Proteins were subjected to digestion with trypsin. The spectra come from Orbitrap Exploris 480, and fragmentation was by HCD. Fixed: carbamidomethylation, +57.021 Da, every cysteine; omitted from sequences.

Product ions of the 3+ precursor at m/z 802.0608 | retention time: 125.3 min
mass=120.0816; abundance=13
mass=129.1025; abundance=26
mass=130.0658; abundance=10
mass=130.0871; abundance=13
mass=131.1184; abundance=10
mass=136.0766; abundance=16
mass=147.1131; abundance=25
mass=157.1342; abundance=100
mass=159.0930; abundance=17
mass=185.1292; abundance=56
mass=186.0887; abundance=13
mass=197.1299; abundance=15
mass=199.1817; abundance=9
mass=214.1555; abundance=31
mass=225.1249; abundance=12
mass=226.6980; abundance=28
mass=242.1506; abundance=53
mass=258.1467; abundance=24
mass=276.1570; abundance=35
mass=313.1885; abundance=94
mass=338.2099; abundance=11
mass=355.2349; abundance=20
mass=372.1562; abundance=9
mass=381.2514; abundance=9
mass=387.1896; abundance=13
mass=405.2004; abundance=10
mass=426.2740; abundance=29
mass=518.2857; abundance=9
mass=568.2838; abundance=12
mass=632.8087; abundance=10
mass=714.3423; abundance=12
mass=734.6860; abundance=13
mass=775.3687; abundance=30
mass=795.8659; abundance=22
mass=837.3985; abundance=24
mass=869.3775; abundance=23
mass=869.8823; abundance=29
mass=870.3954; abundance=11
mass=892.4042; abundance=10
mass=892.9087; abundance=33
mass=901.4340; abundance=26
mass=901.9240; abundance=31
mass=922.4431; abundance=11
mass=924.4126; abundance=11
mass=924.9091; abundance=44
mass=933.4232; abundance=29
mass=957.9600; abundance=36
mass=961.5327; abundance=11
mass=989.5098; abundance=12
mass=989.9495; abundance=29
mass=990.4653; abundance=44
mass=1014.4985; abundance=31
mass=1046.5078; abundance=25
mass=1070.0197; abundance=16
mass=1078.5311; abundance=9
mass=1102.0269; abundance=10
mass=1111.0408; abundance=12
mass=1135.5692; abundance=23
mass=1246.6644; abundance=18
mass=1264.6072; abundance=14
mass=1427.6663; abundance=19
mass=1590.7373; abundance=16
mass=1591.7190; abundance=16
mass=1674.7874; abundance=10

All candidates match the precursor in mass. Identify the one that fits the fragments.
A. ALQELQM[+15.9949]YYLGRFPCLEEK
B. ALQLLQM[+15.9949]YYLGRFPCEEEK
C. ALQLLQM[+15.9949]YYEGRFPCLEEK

Chosen: C (ALQLLQM[+15.9949]YYEGRFPCLEEK). Series b and y, matched ions: 12 for A, 16 for B and 22 for C.

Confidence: confident
Ions assigned:
F immonium 120.0816
y1-H2O 129.1025
y2-NH3^2 130.0658
y1-NH3 130.0871
Y immonium 136.0766
y1 147.1131
a2 157.1342
b2 185.1292
int(LQ-CO) 214.1555
int(LQ) 242.1506
y2-H2O 258.1467
y2 276.1570
b3 313.1885
int(LQL) 355.2349
y3-H2O 387.1896
y3 405.2004
b4 426.2740
y4 518.2857
y9^2 568.2838
y10^2 632.8087
y11^2 714.3423
y6 775.3687
y12^2 795.8659
y13^2 869.3775
y13^2 13C 869.8823
y7 922.4431
y14-H2O^2 924.4126
y14-NH3^2 924.9091
y14^2 933.4232
y15-CH4SO^2 957.9600
y15^2 989.9495
y16-CH4SO^2 1014.4985
y16^2 1046.5078
y8 1078.5311
y17-NH3^2 1102.0269
y9 1135.5692
y10 1264.6072
y11 1427.6663
y12 1590.7373